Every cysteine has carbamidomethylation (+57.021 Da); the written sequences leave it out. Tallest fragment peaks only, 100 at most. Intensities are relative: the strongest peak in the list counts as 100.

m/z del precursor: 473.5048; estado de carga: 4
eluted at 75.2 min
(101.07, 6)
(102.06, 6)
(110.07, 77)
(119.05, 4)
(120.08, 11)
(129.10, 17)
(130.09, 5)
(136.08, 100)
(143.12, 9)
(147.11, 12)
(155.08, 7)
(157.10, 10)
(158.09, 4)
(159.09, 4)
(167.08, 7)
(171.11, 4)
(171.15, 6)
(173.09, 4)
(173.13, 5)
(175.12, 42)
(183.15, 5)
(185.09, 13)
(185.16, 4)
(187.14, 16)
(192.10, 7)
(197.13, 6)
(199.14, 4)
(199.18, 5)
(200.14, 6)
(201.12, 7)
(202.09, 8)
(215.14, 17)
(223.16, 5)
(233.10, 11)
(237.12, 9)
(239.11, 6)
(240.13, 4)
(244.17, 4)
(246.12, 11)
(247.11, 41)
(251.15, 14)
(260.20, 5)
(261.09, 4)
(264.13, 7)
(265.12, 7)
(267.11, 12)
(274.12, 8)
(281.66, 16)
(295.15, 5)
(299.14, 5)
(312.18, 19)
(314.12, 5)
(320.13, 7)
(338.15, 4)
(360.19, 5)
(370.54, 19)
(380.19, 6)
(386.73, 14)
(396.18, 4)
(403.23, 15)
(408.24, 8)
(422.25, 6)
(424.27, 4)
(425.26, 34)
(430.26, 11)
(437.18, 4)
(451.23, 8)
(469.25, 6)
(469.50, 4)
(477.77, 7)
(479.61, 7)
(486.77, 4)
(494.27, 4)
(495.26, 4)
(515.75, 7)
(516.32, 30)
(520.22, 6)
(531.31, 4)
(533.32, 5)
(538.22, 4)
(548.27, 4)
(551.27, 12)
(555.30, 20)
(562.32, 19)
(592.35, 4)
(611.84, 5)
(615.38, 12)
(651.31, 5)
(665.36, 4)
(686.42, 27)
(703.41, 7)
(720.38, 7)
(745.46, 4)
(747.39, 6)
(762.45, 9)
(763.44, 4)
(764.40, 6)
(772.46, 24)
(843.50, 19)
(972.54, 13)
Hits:
- QYYTLLHEAPLHLHR (confidence 99%)
Chemical formula: C88H131N25O22 | Theoretical neutral mass: 1889.9901 Da | Matched intensity: 63% | Bond coverage: 10 of 14 | From protein: Ras GTPase-activating protein-binding protein 2 (DPMN_027039, A0A9D4LUI1) | Precursor neutral mass: 1889.990 Da
Peak labels: 175.12 y1; 312.18 y2; 425.26 y3; 562.32 y4; 281.66 y4 2+; 772.46 y6; 386.73 y6 2+; 843.50 y7; 422.25 y7 2+; 972.54 y8; 486.77 y8 2+; 555.30 y9 2+; 370.54 y9 3+; 611.84 y10 2+; 408.24 y10 3+; 479.61 y12 3+; 158.09 y1-NH3; 295.15 y2-NH3; 477.77 y8-H2O 2+; 274.12 b2-H2O; 437.18 b3-H2O; 651.31 b5-H2O; 764.40 b6-H2O; 451.23 b7-H2O 2+; 515.75 b8-H2O 2+; 551.27 b9-H2O 2+; 101.07 a1; 264.13 a2; 469.25 parent-NH3 4+; 187.14 internal-TL-CO; 197.13 internal-TL-H2O; 215.14 internal-TL; 223.16 internal-LH-CO; 237.12 internal-YT-CO; 239.11 internal-HE-CO; 247.11 internal-YT-H2O; 251.15 internal-LH; 265.12 internal-YT; 267.11 internal-HE; 320.13 internal-HEA-H2O; 338.15 internal-HEA; 380.19 internal-LHE; 102.06 immonium E; 110.07 immonium H; 136.08 immonium Y; 469.50 parent-NH3 4+ iso1

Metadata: Material from Dreissena rostriformis bugensis was analysed. Sample conditions: material: digestive gland. Protease: trypsin. Instrument used: Q Exactive HF-X.